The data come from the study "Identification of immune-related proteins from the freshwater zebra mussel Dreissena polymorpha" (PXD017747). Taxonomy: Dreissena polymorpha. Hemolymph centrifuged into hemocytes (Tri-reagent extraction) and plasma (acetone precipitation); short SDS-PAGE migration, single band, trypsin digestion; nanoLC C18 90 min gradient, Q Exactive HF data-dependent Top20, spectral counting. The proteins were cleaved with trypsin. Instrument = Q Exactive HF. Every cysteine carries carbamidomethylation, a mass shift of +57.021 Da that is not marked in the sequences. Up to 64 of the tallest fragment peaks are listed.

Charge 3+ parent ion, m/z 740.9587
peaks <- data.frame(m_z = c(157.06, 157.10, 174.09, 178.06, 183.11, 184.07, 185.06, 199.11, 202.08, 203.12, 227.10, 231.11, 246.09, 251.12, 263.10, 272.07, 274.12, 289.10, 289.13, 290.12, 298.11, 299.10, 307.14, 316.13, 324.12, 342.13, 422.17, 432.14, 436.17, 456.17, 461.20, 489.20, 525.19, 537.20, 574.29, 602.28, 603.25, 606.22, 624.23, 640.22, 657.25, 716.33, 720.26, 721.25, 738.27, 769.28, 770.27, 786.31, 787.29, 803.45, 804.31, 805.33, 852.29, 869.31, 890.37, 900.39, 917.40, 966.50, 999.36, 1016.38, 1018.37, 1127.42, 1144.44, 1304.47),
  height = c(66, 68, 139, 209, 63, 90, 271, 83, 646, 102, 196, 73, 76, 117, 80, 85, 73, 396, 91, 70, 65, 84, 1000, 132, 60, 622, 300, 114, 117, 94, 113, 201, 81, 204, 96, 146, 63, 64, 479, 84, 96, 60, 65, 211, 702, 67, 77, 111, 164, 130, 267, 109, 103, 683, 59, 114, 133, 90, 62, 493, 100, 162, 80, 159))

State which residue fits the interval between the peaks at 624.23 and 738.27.
Difference 114.04, in line with asparagine (N) (residue mass 114.04).

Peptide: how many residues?
It contains 18 residues.

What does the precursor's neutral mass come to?
By the relation M = (m/z − 1.00728) × 3, M is 2219.854 Da.

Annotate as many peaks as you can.
y2 307.14 | y6 738.27 | y7 869.31 | b2 202.08 | internal PED 342.13 | y8 1016.38 | y5 624.23 | internal CQ 289.10 | y3 422.17 | b2-NH3 185.06 | b7 804.31 | y6-NH3 721.25 | y4 537.20 | internal PEDF 489.20 | internal PE 227.10 | b7-NH3 787.29 | y9-NH3 1127.42 | y10 1304.47 | internal PEDFL 602.28 | a2 174.09 | b8 917.40 | b3 316.13 | internal CQF 436.17 | internal NSDD 432.14 | b7-H2O 786.31 | b6 657.25 | internal NPED 456.17 | y2-H2O 289.13 | b2-H2O 184.07 | b3-NH3 299.10 | b6-NH3 640.22 | internal PE-CO 199.11 | b5-NH3 525.19 | y9 1144.44 | internal DF 263.10 | internal MN 246.09 | internal LC 274.12 | y2-NH3 290.12 | b3-H2O 298.11 | y6-H2O 720.26 | y5-H2O 606.22 | y8-NH3 999.36 | internal PED-H2O 324.12

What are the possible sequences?
* NSNPEDFLCQFMNSDDCK 99%